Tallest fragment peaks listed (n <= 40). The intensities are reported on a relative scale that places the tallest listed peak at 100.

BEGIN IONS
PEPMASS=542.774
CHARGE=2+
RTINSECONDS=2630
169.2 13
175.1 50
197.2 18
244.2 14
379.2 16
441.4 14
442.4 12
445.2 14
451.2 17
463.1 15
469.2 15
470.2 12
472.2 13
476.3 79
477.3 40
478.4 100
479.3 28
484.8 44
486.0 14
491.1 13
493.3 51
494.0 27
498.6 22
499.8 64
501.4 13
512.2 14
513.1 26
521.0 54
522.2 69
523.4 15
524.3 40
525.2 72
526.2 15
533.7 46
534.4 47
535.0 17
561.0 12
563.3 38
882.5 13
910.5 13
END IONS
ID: VPQTDVTFR with a sodium ion in place of a proton (+21.982 Da) (unlocalised)
Conf.: 90%
Annotation: a2 = 169.2, y1 = 175.1, b2 = 197.2, y8++ = 493.3, y4 = 522.2, parent-H2O++ = 533.7, b5 = 563.3, b8 = 910.5

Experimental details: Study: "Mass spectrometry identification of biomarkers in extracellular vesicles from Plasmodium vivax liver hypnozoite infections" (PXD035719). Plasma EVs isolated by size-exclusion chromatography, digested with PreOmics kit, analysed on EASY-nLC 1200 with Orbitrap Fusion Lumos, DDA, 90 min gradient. Sample conditions: material: plasma extracellular vesicles. Peptides were generated by digestion with trypsin. Spectra from Orbitrap Fusion Lumos, fragmentation method HCD. Fragment m/z values are accurate only to about 0.5.